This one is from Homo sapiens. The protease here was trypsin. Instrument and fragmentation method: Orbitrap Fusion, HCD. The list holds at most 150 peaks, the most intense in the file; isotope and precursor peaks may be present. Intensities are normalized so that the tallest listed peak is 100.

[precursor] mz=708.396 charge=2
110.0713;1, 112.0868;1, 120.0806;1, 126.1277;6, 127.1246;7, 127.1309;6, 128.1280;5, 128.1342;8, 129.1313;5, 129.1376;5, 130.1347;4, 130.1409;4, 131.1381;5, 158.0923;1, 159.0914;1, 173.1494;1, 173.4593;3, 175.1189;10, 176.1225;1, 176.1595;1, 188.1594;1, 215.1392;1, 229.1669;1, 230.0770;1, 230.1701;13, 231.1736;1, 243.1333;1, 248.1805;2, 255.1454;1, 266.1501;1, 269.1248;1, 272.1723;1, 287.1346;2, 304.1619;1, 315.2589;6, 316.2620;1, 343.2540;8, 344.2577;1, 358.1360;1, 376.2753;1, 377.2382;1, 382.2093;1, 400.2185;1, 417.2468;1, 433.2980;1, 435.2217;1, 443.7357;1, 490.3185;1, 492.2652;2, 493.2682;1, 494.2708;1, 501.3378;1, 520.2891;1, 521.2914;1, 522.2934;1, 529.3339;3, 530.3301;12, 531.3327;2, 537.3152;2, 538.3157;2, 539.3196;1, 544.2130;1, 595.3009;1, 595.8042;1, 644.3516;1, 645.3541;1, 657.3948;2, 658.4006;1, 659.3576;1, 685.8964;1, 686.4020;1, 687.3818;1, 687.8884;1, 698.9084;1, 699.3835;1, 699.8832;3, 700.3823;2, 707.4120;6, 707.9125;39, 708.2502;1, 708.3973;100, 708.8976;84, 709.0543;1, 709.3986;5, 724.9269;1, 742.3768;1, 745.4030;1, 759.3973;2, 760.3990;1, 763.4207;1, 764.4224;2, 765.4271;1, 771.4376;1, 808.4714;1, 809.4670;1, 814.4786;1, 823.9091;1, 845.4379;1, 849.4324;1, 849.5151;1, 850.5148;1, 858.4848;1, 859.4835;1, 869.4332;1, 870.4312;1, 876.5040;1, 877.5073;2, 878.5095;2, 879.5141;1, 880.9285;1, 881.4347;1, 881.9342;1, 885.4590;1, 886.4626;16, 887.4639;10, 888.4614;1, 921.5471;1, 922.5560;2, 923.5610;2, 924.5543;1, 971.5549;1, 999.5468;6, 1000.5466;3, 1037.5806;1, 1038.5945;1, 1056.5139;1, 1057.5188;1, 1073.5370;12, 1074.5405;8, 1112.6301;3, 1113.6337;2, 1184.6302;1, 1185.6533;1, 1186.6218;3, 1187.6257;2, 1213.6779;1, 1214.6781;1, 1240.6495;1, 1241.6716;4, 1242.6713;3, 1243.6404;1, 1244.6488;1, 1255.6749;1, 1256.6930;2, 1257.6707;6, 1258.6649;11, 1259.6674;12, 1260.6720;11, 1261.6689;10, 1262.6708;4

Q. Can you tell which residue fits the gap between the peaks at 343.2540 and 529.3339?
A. The difference is 186.0799, which corresponds to tryptophan (W), residue mass 186.0793.

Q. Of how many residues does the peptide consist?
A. Number of residues: 9.

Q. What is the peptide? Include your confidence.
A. (+229.16)-IWQNDILER
Probability: 0.99

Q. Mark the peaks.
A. 708.3973 [precursor++] | 708.8976 [precursor++ iso1] | 886.4626 [b5] | 230.1701 [cleaved tag] | 1073.5370 [y8] | 530.3301 [y4] | 887.4639 [b5 iso1] | 175.1189 [y1] | 343.2540 [b1] | 128.1342 [reporter ion] | 1074.5405 [y8 iso1] | 127.1246 [reporter ion] | 127.1309 [reporter ion] | 315.2589 [a1] | 126.1277 [reporter ion] | 999.5468 [b6] | 131.1381 [reporter ion] | 129.1376 [reporter ion] | 129.1313 [reporter ion] | 709.3986 [precursor++ iso2] | 128.1280 [reporter ion] | 130.1409 [reporter ion] | 1241.6716 [b8] | 130.1347 [reporter ion] | 1242.6713 [b8 iso1] | 699.8832 [precursor-NH3++] | 1112.6301 [b7] | 1000.5466 [b6 iso1] | 529.3339 [b2] | 657.3948 [b3] | 531.3327 [y4 iso1] | 759.3973 [y6] | 700.3823 [precursor-NH3++ iso1] | 1113.6337 [b7 iso1] | 287.1346 [y2-NH3] | 888.4614 [b5 iso2] | 870.4312 [y7-NH3] | 869.4332 [b5-NH3] | 771.4376 [b4] | 400.2185 [y3-NH3] | 158.0923 [y1-NH3] | 344.2577 [b1 iso1] | 501.3378 [a2] | 417.2468 [y3] | 658.4006 [b3 iso1] | 159.0914 [immonium W] | 231.1736 [cleaved tag iso1] | 304.1619 [y2] | 112.0868 [immonium R-NH3] | 742.3768 [y6-NH3] | 544.2130 [internal-WQND] | 316.2620 [a1 iso1] | 1056.5139 [y8-NH3] | 971.5549 [a6] | 1214.6781 [a8 iso1] | 358.1360 [internal-QND] | 176.1225 [y1 iso1] | 215.1392 [internal-LE-CO] | 1057.5188 [y8-NH3 iso1] | 230.0770 [internal-ND] | 1213.6779 [a8] | 243.1333 [internal-LE] | 760.3990 [y6 iso1]
Likely interfering peptide: (+229.16)-FDLTGIPPAPR [z=2] - 272.1723 [y2] | 492.2652 [b2] | 537.3152 [y5] | 763.4207 [b5] | 808.4714 [y8] | 876.5040 [b6] | 921.5471 [y9]